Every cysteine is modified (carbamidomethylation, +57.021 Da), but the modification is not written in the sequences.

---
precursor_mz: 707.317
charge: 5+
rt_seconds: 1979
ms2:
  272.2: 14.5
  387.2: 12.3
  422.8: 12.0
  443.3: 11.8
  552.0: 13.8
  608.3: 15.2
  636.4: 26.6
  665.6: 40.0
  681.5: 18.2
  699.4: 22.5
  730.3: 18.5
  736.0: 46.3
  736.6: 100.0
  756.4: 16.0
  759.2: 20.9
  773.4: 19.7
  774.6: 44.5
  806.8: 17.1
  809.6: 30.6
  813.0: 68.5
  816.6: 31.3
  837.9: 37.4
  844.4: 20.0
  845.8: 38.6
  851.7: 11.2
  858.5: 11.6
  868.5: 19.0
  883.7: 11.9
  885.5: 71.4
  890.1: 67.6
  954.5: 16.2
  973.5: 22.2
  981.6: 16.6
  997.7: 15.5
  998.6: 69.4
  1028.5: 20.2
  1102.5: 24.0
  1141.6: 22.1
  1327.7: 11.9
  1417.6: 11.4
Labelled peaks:
636.4	y5
773.4	y6
387.2	y6(2+)
844.4	y7
422.8	y7(2+)
973.5	y8
1102.5	y9
552.0	y9(2+)
608.3	y10(2+)
1417.6	y12
759.2	y13(2+)
816.6	y14(2+)
890.1	y15(2+)
997.7	y17(2+)
665.6	y17(3+)
736.0	y19(3+)
774.6	y20(3+)
813.0	y21(3+)
845.8	y22(3+)
883.7	y23(3+)
885.5	b7
443.3	b7(2+)
998.6	b8
1327.7	b11
868.5	b7-NH3
981.6	b8-NH3
272.2	a2
756.4	b6 or y6-NH3
Match: WLNRADELVDDPDSKFDVSDLEEAHDDACR (0.99)
Modified residues: only the fixed ones
Formula: C148H222N42O57S
Calculated mass: 3531.5485 Da
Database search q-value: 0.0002
Precursor neutral mass: 3531.549 Da
Order not shown by the fragments: W1-E7, P12-D13, S14-K15, S19-D20, D26-R30

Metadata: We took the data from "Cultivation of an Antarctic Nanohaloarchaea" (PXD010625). The sample: run type: fraction series; organism: Candidatus Nanohaloarchaeum antarcticus with Halorubrum lacusprofundi (enrichment co-culture); material: cells (whole cell protein extract); extract: SDS-PAGE gel slice, in-gel trypsin digest; fraction: gel slice 52-95 kDa. Protease used: trypsin. Run on Orbitrap Fusion Lumos. Fragment m/z values are accurate only to about 0.5.